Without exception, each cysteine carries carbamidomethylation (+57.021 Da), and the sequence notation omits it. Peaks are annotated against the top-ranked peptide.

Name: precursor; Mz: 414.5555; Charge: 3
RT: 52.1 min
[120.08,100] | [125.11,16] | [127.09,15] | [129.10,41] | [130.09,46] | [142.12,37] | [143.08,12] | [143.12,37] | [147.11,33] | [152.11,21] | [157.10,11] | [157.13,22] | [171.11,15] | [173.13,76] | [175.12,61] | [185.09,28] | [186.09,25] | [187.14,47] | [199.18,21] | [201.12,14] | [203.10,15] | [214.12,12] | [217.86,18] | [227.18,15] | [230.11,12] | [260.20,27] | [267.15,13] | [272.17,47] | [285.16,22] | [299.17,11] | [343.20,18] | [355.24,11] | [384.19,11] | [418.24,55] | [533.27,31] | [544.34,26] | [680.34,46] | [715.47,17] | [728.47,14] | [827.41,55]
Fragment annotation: {"120.08": "F immonium", "175.12": "y1", "418.24": "y3", "827.41": "y6", "187.14": "a2", "680.34": "y5", "533.27": "y4"}
Call: LTTVFFDKDR (confidence 0.99)
PTMs: none
Formula: C57H88N14O17
Monoisotopic mass: 1240.6452 Da
Precursor mass error: -0.4 ppm
Share of listed intensity explained: 34%
Backbone bonds with an ion: 5 of 9
Protein: Conjugal transfer protein (pilX4, B1VJ47)
Residues the ladder does not order: L1-V4, K8-D9

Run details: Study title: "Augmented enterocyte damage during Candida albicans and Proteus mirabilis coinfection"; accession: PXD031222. Organisms in this study: Candida albicans and Proteus mirabilis HI4320. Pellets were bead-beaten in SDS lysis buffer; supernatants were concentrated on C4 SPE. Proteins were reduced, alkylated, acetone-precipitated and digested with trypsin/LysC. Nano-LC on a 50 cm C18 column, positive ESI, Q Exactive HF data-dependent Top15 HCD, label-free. Conditions of this sample: strain: HI4320; medium: KBM cell culture medium; treatment: none (unconditioned medium); time: 5 h. Protein cleavage by trypsin. The mass spectrometer was Q Exactive HF.